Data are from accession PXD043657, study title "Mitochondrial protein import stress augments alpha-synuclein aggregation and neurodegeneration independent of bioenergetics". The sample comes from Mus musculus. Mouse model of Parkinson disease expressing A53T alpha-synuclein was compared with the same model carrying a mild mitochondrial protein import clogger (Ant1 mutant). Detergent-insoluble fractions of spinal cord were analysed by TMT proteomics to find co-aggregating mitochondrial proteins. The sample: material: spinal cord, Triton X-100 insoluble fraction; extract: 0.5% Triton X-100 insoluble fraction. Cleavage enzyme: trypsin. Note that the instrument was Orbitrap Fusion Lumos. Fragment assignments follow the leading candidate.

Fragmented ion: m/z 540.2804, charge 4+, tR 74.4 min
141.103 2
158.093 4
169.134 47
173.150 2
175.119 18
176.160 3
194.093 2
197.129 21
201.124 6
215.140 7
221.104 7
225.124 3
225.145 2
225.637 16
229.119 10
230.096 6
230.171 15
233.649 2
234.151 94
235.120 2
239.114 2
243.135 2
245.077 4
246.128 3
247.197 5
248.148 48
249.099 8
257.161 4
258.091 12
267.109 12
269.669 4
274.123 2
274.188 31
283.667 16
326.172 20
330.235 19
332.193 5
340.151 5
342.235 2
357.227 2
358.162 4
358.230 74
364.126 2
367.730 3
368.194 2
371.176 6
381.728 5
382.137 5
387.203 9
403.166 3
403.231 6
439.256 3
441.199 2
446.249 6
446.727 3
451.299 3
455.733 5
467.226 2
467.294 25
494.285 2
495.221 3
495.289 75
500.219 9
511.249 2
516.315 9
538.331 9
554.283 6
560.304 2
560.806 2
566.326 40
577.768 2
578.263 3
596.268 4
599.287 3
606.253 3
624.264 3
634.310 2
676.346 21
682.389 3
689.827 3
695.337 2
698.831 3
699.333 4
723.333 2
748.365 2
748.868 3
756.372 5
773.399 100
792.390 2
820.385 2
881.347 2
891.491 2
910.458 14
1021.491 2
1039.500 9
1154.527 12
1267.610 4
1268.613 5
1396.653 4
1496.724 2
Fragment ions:
158.093,y1-NH3
169.134,int. PV-CO
175.119,y1
197.129,int. PV
201.124,int. VE-CO
215.140,int. EI-CO
225.124,int. EI-H2O
229.119,int. VE
230.096,int. PC[+57.0215]-CO
230.171,whole tag
235.120,int. HP
239.114,int. EH-CO
243.135,int. EI
245.077,int. DE
246.128,int. C[+57.0215]I-CO
248.148,b2(2+)
249.099,int. EH-H2O
257.161,y2-NH3
258.091,int. PC[+57.0215]
267.109,int. EH
274.123,int. C[+57.0215]I
274.188,y2
283.667,b3(2+)
326.172,int. PVE
330.235,a1
332.193,b4(2+)
340.151,int. EID-H2O
358.162,int. EID
358.230,b1
364.126,int. DEH-H2O
371.176,int. PC[+57.0215]I
381.728,b5(2+)
382.137,int. DEH
387.203,y6(2+)
403.166,int. C[+57.0215]IE
403.231,y3
439.256,int. PVEI
446.249,b6(2+)
446.727,y7-H2O(2+)
455.733,y7(2+)
467.294,a2
495.221,int. IDEH
495.289,b2
500.219,int. PC[+57.0215]IE
511.249,y8-H2O(2+)
516.315,y4
538.331,a3
554.283,int. PVEID
560.304,b8(2+)
560.806,b8(2+) M+1
566.326,b3
577.768,y9(2+)
599.287,int. PC[+57.0215]IEV
634.310,y10(2+)
676.346,y5
689.827,y11-H2O(2+)
698.831,y11(2+)
699.333,y11(2+) M+1
748.365,y12(2+)
748.868,y12(2+) M+1
756.372,y6-NH3
773.399,y6
891.491,b6
910.458,y7
1021.491,y8-H2O
1039.500,y8
1154.527,y9
1267.610,y10
1268.613,y10 M+1
1396.653,y11
Peptide candidates: {"[+229.1629]-QHAPVEIDEHPC[+57.0215]IEVR": 0.99}
PTMs: a TMT 6/10/11-plex tag on the N-terminus and carbamidomethylation on C12 | Calculated monoisotopic mass: 2157.0840 Da | Precursor mass error: +3.9 ppm | Backbone bonds with an ion: 15 of 15 | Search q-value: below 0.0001 | Taxon: Mus musculus | Neutral mass: 2157.092 Da | Order not fixed by the main ion series: none